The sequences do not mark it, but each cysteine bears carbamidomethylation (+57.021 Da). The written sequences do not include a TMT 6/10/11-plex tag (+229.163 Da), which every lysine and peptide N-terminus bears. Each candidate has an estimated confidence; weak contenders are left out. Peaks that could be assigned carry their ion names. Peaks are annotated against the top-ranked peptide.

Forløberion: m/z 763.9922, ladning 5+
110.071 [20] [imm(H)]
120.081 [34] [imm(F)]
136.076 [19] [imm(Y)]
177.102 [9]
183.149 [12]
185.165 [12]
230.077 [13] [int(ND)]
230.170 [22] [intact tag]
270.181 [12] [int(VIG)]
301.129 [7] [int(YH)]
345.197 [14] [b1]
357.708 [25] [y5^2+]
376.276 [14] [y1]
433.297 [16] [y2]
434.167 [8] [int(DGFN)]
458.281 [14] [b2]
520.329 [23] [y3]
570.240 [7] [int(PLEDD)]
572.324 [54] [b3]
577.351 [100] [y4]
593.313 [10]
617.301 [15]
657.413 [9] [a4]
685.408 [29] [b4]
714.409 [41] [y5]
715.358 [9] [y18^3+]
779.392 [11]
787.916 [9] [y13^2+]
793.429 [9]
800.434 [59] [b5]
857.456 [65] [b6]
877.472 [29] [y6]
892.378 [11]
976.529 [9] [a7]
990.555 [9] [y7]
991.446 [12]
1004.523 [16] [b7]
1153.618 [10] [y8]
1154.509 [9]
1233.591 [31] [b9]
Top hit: DLNLDGFNDVVIGAPLEDDHGGAVYIYHGSGK
Confidence in the match: very strong, 99%
Chemical formula: C165[13C]8H261N41[15N]2O54; Precursor mass error: +1.0 ppm; Intensity explained: 87%; Cleavages seen: 18 of 31; Precursor neutral mass: 3814.925 Da

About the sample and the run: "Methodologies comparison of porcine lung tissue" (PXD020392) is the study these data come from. The sample comes from Sus scrofa domesticus. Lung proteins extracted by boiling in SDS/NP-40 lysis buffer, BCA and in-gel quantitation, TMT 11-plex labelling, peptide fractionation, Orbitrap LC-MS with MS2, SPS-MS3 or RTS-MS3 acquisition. Conditions of this sample: material: lung tissue; tmt mix: control and hydrogen sulfide inhalation lung samples; fraction: fraction 4. For digestion, trypsin was used. The instrument in this experiment was Orbitrap Fusion Lumos; ions were fragmented by HCD.